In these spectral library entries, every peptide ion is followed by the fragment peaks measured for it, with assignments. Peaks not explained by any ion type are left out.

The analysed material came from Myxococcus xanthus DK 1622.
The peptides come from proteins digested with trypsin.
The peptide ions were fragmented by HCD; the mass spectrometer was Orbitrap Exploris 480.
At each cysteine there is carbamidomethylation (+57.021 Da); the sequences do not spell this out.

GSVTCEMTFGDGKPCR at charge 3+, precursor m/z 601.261
345.180 [0.214] = b4
391.126 [0.211] = int(TCE)
395.183 [0.124] = y7++
432.202 [0.679] = y3
519.250 [0.266] = y9++
520.221 [0.135] = y13+++
522.164 [0.115] = int(TCEM)
584.766 [0.412] = y10++
617.315 [0.367] = y5
640.280 [0.110] = y11-H2O++
649.284 [0.497] = y11++
729.300 [0.692] = y12++
779.825 [1.000] = y13++
789.367 [0.513] = y7
936.434 [0.379] = y8
1037.480 [0.319] = y9
1168.523 [0.204] = y10
1297.559 [0.137] = y11
How sure: 99%